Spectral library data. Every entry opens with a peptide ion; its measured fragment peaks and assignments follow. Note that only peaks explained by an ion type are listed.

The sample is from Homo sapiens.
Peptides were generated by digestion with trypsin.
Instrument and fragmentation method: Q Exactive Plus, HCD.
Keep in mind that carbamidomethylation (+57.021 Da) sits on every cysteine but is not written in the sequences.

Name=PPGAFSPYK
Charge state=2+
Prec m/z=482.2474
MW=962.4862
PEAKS
120.08 114 imm F
129.10 735 y1-H2O
130.09 334 y1-NH3
136.08 641 imm Y
147.11 557 y1
155.08 82 internal PG
167.12 46 a2
195.11 43 b2
226.12 81 internal PGA
233.13 47 internal PY-CO
261.12 43 internal PY
310.17 95 y2
323.17 46 b4
385.20 38 y7 2+
407.23 223 y3
433.72 984 y8 2+
470.23 64 b5
494.26 140 y4
539.26 168 b6-H2O
557.27 402 b6
641.33 79 y5
712.37 123 y6
769.39 498 y7
789.40 116 a8
817.39 137 b8
848.43 41 y8-H2O
866.44 999 y8
//
ID confidence: fairly confident, 90%

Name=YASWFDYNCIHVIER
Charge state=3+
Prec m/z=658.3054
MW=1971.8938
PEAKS
110.07 89 imm H
120.08 306 imm F
136.08 999 imm Y
159.09 240 imm W
175.12 126 y1
207.11 502 a2
235.11 356 b2
246.12 301 internal SW-CO
274.12 144 internal SW
322.14 108 b3
417.25 154 y3
516.31 122 y4
520.77 81 y8 2+
602.30 233 y9 2+
653.37 227 y5
733.34 378 y11 2+
826.39 134 y12 2+
869.91 150 y13 2+
926.49 145 y7
1040.53 137 y8
1203.59 100 y9
1318.62 147 y10
//
ID confidence: confident, 99%

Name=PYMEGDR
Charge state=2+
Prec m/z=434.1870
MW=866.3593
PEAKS
112.09 26 imm R-NH3
136.08 147 imm Y
158.09 29 y1-NH3
175.12 247 y1
233.13 711 a2
261.09 22 internal ME
261.12 249 b2
330.14 20 y3-NH3
347.17 150 y3
392.16 33 b3
476.21 208 y4
589.25 20 y5-H2O
607.25 999 y5
770.31 881 y6
//
ID confidence: confident, 99%

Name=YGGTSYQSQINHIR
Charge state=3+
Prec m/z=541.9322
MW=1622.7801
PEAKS
136.08 999 imm Y
175.12 78 y1
193.10 86 a2
216.10 28 internal QS
221.09 118 b2
425.27 32 y3
489.76 43 y8-NH3 2+
498.28 34 y8 2+
539.31 85 y4
579.80 53 y9 2+
623.32 89 y10 2+
652.39 68 y5
673.84 36 y11 2+
693.84 55 y12-NH3 2+
702.35 62 y12 2+
702.86 70 y12 2+ isotope
721.87 75 y13-H2O 2+
722.35 45 y13-NH3 2+
730.87 207 y13 2+
780.45 77 y6
850.46 55 y7-NH3
867.48 204 y7
995.54 95 y8
//
ID confidence: confident, 99%